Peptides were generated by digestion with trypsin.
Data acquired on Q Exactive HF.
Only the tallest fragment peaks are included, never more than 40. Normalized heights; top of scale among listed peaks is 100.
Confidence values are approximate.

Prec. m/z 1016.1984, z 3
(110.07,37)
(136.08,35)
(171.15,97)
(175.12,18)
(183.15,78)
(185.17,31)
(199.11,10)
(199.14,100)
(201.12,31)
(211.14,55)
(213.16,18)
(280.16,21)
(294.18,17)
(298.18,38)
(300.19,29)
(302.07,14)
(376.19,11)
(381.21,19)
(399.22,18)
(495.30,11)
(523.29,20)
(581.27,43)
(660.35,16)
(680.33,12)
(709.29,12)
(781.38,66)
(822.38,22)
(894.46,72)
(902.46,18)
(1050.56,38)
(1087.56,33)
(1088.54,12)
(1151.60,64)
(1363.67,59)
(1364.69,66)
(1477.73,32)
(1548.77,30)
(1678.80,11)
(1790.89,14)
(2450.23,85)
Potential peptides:
- VVTPLSPPTNLHLEANPDTGVLTVSW(kyn)ER 85%
Modified residues: oxidation to kynurenine on W26
Chemical formula: C135H216N36O44
Calculated monoisotopic mass: 3045.5771 Da
Bond coverage: 14 of 27
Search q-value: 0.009
Observed mass: 3045.573 Da
Order not shown by the fragments: P4-S6, P7-H12, L13-E14, P17-D18, G20-V21, S25-E27
Annotated peaks:
ion	m/z
imm(H)	110.07
a2	171.15
y1	175.12
internal-PL-CO	183.15
internal-VL-CO	185.17
internal-TP	199.11
b2	199.14
internal-VT	201.12
internal-PL	211.14
internal-VL	213.16
internal-VTP-H2O	280.16
internal-VTP	298.18
b3	300.19
internal-TPLS	399.22
internal-PPTNL	523.29
y4	581.27
internal-PPTNLH	660.35
y5	680.33
y6	781.38
y7	894.46
y9	1050.56
y10	1151.60
y12	1363.67
y13	1477.73
y14	1548.77
y16	1790.89
y22	2450.23